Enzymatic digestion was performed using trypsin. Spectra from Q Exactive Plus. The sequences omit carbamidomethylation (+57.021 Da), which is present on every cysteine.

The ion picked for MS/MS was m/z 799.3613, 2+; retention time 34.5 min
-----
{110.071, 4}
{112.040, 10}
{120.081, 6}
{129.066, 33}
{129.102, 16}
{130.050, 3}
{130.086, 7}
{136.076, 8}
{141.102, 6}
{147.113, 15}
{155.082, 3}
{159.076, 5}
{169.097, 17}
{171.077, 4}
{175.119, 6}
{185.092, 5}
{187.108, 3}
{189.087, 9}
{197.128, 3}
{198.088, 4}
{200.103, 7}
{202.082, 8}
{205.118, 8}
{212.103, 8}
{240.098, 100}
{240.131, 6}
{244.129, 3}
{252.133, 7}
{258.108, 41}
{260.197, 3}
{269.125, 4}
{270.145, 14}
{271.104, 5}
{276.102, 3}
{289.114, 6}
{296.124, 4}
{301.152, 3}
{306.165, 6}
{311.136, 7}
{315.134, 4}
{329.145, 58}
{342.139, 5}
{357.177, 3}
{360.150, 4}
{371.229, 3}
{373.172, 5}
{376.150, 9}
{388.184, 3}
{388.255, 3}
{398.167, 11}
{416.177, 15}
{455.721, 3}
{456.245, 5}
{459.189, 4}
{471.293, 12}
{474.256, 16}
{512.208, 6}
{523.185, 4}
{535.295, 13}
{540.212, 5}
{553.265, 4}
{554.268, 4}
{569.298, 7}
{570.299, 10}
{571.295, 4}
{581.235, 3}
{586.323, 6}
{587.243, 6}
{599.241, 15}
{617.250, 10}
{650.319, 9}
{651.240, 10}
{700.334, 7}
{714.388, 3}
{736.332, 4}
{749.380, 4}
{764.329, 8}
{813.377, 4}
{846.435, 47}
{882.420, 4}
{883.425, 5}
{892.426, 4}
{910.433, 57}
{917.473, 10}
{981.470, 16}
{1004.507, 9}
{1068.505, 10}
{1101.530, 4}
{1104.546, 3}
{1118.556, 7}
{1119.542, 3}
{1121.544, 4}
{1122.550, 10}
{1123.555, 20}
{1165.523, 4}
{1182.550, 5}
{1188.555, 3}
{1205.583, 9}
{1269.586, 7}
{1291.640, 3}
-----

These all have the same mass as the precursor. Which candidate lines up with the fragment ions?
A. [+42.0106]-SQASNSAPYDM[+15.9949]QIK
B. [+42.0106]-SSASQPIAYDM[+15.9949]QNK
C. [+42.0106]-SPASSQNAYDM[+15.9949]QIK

Best fit: A
b and y ions matched in the spectrum: 17 for A, 2 for B and 7 for C.

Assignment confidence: near certain, 99%
Identified fragments:
mz,ion
147.11,y1
260.20,y2
388.26,y3
535.30,y4
650.32,y5
813.38,y6
910.43,y7
455.72,y7 2+
981.47,y8
1068.51,y9
1182.55,y10
1269.59,y11
130.05,b1
258.11,b2
329.15,b3
416.18,b4
617.25,b6
129.10,y1-H2O
130.09,y1-NH3
371.23,y3-NH3
471.29,y4-CH4SO
586.32,y5-CH4SO
749.38,y6-CH4SO
846.44,y7-CH4SO
892.43,y7-H2O
917.47,y8-CH4SO
1004.51,y9-CH4SO
1165.52,y10-NH3
1205.58,y11-CH4SO
240.10,b2-H2O
311.14,b3-H2O
398.17,b4-H2O
512.21,b5-H2O
599.24,b6-H2O
301.15,a3
388.18,a4
141.10,int(AP-CO)
159.08,int(AS)
169.10,int(AP)
200.10,int(QA)
202.08,int(SN)
271.10,int(SNS-H2O)
276.10,int(M[+15.9949]Q)
289.11,int(SNS)
360.15,int(ASNS)
376.15,int(PYD)
523.19,int(PYDM[+15.9949])
651.24,int(PYDM[+15.9949]Q)
764.33,int(PYDM[+15.9949]QI)
136.08,imm Y
Probably mixed in: KEDPVPSEPAAPATSV, charge 2, m/z 797.90; its peaks: y2 205.12, y3 306.17, b3 373.17, y5 474.26, b8 882.42, b11 1121.54